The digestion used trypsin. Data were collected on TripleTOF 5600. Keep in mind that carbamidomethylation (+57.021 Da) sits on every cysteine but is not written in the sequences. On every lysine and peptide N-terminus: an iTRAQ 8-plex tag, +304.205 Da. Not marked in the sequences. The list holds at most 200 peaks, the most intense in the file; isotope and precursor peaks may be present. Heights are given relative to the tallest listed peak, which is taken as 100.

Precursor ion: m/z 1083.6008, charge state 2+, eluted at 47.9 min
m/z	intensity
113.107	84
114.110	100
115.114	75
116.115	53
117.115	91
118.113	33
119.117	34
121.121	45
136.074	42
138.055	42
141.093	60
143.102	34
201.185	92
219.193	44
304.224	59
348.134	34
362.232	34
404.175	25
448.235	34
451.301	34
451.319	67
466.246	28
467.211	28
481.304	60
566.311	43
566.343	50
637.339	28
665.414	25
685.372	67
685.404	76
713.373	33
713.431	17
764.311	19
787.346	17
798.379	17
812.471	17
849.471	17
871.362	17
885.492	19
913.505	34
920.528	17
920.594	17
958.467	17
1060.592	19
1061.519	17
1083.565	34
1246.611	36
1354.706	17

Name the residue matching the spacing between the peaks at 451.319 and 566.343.
The spacing comes out at 115.024. That corresponds to aspartate (D), residue mass 115.027.

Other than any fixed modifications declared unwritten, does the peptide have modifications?
The answer is no.

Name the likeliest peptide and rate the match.
GFGFVTFADPASVDK
Est. probability: 0.99
Could also be: none in contention

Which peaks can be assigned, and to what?
451.32 y1
566.34 y2
665.41 y3
920.53 y6
1354.71 y10
362.23 b1
566.31 b3
812.47 b5
913.51 b6
1060.59 b7
481.30 a2
113.11 reporter ion
114.11 reporter ion
115.11 reporter ion
116.12 reporter ion
117.12 reporter ion
118.11 reporter ion
119.12 reporter ion
121.12 reporter ion

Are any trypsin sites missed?
Count: 0.

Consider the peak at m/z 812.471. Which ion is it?
m/z: 812.471 | Ion: b5 | Description: the first 5 residues (GFGFV), charge 1+

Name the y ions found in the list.
y1, y2, y3, y6 and y10.